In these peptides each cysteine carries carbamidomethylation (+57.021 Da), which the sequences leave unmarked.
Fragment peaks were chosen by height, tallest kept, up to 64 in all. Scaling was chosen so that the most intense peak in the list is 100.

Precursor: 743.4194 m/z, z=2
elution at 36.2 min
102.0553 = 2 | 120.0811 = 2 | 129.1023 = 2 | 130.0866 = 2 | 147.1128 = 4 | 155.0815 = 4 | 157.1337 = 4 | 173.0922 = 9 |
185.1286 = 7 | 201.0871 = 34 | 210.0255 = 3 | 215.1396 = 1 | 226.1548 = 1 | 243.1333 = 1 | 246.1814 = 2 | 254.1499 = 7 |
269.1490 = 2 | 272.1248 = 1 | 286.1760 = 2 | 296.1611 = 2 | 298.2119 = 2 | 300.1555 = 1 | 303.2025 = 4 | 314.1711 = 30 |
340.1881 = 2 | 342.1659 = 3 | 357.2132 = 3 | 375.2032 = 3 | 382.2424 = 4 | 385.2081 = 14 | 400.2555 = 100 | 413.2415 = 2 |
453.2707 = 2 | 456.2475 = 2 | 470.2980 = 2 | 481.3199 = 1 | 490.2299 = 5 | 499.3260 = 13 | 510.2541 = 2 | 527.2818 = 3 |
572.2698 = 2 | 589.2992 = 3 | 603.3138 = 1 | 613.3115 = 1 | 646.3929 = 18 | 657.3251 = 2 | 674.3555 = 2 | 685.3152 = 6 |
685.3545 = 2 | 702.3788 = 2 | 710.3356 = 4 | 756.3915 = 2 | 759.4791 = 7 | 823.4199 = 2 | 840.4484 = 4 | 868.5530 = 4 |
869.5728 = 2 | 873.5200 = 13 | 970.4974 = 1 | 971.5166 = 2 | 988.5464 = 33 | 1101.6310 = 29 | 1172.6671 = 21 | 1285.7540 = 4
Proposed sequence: AELALDNLFVPGVK
Confidence: 99%
Alternative assignments: none in contention
Mods: none
Chemical formula: C69H112N16O20
Error: +0.2 ppm
Share of listed intensity explained: 89%
Bond coverage: 12 of 13
From protein: Eukaryotic porin protein (ACA1_105930, L8GMR7)
Protein's organism: Acanthamoeba castellanii
Order not shown by the fragments: A1-E2
Assigned peaks: 400.2555 y4 | 201.0871 b2 | 988.5464 y9 | 314.1711 b3 | 1101.6310 y10 | 1172.6671 y11 | 646.3929 y6 | 385.2081 b4 | 873.5200 y8 | 499.3260 y5 | 173.0922 a2 | 185.1286 LA internal | 254.1499 VPG internal | 759.4791 y7 | 490.2299 DNLF internal | 147.1128 y1 | 155.0815 PG internal | 382.2424 y4-H2O | 710.3356 b7-NH3 | 157.1337 LA-CO internal | 303.2025 y3 | 840.4484 b8 | 1285.7540 y12 | 357.2132 a4 | 375.2032 NLF internal | 286.1760 a3 | 120.0811 imm. F | 129.1023 y1-H2O | 246.1814 y2 | 456.2475 LDNL internal | 102.0553 imm. E | 413.2415 LALD internal | 296.1611 b3-H2O | 298.2119 LAL internal | 823.4199 b8-NH3 | 971.5166 y9-NH3 | 130.0866 y1-NH3 | 215.1396 EL-CO internal | 243.1333 EL internal | 970.4974 b9-NH3 | 300.1555 ALD internal

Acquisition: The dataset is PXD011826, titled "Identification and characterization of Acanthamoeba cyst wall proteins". The material is from Acanthamoeba castellanii str. Neff. Recorded for this sample: strain: Neff; material: purified mature cyst walls. The proteins were cleaved with trypsin.